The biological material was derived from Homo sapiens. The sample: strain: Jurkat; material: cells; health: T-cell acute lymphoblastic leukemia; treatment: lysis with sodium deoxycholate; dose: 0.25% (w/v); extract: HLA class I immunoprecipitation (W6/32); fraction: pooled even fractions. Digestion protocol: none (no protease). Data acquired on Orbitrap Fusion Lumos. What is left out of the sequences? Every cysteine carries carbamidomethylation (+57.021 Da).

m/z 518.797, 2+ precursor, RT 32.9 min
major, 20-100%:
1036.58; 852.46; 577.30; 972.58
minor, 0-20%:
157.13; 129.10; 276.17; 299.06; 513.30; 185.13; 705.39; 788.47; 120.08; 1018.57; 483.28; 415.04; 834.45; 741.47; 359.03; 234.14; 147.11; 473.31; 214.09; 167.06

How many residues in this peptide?
A total of 9 residues.

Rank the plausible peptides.
AIFKPVM[+15.9949]SK
Confidence: 0.99

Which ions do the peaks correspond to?
147.11: y1, 234.14: y2, 577.30: y5, 705.39: y6, 852.46: y7, 483.28: y8++, 185.13: b2, 129.10: y1-H2O, 513.30: y5-CH4SO, 788.47: y7-CH4SO, 834.45: y7-H2O, 157.13: a2, 1036.58: precursor, 120.08: imm(F)

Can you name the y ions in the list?
y1, y2, y5, y6, y7 and y8.

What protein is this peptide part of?
Histone deacetylase 1 (HDAC1, Q13547), residues 239 to 247.

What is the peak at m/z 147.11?
m/z 147.11 represents y1, namely the last residue (K), charge 1+.